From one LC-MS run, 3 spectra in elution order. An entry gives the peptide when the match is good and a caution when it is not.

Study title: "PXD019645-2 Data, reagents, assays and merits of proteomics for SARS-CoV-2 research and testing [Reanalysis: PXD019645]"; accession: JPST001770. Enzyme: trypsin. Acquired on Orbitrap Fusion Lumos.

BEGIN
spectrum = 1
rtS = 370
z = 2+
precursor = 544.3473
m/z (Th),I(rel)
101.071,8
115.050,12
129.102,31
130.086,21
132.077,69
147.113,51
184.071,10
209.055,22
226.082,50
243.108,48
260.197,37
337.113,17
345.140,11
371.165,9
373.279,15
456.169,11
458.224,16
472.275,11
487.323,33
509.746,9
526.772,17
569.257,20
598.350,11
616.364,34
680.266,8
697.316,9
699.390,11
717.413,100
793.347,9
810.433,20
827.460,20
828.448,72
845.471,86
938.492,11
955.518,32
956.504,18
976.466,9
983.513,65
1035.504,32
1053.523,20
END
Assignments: 147.113 [y1] | 260.197 [y2] | 373.279 [y3] | 616.364 [y5] | 717.413 [y6] | 129.102 [y1-18] | 130.086 [y1-17] | 598.350 [y5-18] | 345.140 [internal-TNE] | 458.224 [internal-TNEI]
First choice: LKKTNEILK via the M+1 peak, more likely than not

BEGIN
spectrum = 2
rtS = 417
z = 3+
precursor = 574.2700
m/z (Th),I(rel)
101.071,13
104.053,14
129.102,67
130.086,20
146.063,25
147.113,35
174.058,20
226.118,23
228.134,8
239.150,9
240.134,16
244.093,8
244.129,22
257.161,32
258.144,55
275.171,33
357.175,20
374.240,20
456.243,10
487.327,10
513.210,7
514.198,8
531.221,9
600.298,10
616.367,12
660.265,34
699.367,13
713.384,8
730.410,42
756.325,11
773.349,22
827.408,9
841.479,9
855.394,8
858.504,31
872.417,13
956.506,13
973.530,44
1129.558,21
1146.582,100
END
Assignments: nothing assigned
First choice: unknown

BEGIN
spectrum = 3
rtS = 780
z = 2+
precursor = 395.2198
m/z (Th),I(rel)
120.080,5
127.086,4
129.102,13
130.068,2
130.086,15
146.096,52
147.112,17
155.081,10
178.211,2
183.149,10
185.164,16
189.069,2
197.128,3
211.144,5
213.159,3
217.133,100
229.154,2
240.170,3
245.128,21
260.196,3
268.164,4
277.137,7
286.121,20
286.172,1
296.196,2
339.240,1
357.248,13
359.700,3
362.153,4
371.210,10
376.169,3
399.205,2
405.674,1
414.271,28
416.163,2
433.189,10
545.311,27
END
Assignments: nothing assigned
First choice: no reliable match